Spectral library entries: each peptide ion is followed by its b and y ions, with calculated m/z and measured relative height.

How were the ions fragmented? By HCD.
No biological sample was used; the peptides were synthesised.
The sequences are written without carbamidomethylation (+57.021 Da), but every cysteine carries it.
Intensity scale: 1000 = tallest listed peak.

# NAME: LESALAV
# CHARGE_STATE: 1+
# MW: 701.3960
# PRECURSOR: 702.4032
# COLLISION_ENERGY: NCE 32
#m/z (Th)	Abundance	ion
189.123	130	y2
243.134	420	b2
302.207	60	y3
330.166	440	b3
401.203	1000	b4
514.287	180	b5
585.324	110	b6

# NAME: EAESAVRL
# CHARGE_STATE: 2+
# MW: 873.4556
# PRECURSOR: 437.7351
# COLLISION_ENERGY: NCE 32
#m/z (Th)	Abundance	ion
132.102	630	y1
201.087	390	b2
288.203	480	y2
387.271	530	y3
458.309	440	y4
545.341	850	y5
674.383	1000	y6
743.368	320	b7
745.420	130	y7

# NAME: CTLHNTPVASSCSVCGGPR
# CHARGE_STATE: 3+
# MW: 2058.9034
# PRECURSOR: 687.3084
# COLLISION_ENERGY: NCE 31
#m/z (Th)	Abundance	ion
175.119	40	y1
329.193	40	y3
364.163	170	b6++
386.215	340	y4
412.690	220	b7++
446.692	120	y8++
462.224	220	b8++
490.208	40	y9++
497.742	170	b9++
512.229	110	b4
541.258	60	b10++
546.245	750	y5
626.271	150	b5
645.314	450	y6
727.319	680	b6
732.346	1000	y7
892.376	810	y8
923.440	520	b8
979.408	540	y9
994.477	260	b9
1066.440	510	y10
1081.510	50	b10
1137.478	400	y11

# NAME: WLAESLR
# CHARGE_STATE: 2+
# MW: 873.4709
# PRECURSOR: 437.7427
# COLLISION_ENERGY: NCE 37
#m/z (Th)	Abundance	ion
175.119	350	y1
288.203	60	y2
300.171	30	b2
375.235	310	y3
504.278	200	y4
575.315	1000	y5
688.399	570	y6

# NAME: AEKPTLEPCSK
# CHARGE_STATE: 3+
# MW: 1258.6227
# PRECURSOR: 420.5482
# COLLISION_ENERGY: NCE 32
#m/z (Th)	Abundance	ion
147.113	50	y1
201.087	90	b2
234.145	180	y2
246.118	210	y4++
264.145	10	b5++
329.182	20	b3
394.175	270	y3
466.231	70	y8++
491.228	1000	y4
527.282	160	b5
530.279	50	y9++
620.271	80	y5
640.366	160	b6
733.355	40	y6
834.403	40	y7
931.455	100	y8

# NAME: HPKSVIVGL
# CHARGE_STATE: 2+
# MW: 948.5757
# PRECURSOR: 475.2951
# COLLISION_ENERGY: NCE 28
#m/z (Th)	Abundance	ion
132.102	510	y1
189.123	1000	y2
235.119	180	b2
288.192	440	y3
331.703	200	b6++
358.239	110	y7++
363.214	20	b3
381.237	470	b7++
406.766	40	y8++
409.748	130	b8++
549.314	160	b5
662.398	830	b6
715.471	60	y7
761.467	520	b7
812.524	410	y8
818.488	140	b8

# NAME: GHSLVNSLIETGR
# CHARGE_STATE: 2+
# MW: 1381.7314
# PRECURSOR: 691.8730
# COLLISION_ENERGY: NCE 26
#m/z (Th)	Abundance	ion
175.119	20	y1
195.088	1000	b2
232.140	50	y2
282.120	380	b3
333.188	120	y3
395.204	240	b4
462.231	180	y4
494.272	330	b5
575.315	140	y5
608.315	110	b6
663.362	110	y12++
688.399	120	y6
695.347	50	b7
775.431	190	y7
808.431	50	b8
889.474	700	y8
921.515	70	b9
988.542	480	y9
1050.558	50	b10
1101.626	380	y10
1151.605	20	b11
1188.658	810	y11

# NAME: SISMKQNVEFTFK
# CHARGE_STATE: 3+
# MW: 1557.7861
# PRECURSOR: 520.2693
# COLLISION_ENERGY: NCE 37
#m/z (Th)	Abundance	ion
147.113	890	y1
201.123	850	b2
288.155	140	b3
294.181	1000	y2
395.229	700	y3
542.297	690	y4
570.806	560	y9++
636.326	90	y10++
671.340	960	y5
675.349	70	b6
679.842	210	y11++
770.408	250	y6
789.392	180	b7
884.451	750	y7
1012.510	540	y8
1140.605	320	y9

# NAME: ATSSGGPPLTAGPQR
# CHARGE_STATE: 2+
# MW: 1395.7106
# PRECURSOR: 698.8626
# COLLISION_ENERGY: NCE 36
#m/z (Th)	Abundance	ion
173.092	190	b2
175.119	130	y1
260.124	20	b3
400.230	110	y3
420.240	180	y8++
457.252	450	y4
461.199	20	b6
468.767	970	y9++
528.289	350	y5
569.304	20	y12++
629.337	610	y6
742.421	200	y7
839.473	1000	y8
936.526	840	y9
993.548	420	y10
1050.569	550	y11
1137.601	270	y12
1224.633	240	y13

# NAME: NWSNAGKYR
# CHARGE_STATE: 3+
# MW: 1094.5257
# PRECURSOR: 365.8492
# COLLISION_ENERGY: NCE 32
#m/z (Th)	Abundance	ion
175.119	380	y1
233.642	40	y3++
262.153	110	y4++
297.672	200	y5++
301.130	20	b2
338.182	1000	y2
354.693	120	y6++
398.209	370	y7++
466.277	220	y3
523.299	730	y4
594.336	490	y5
708.379	160	y6
795.411	120	y7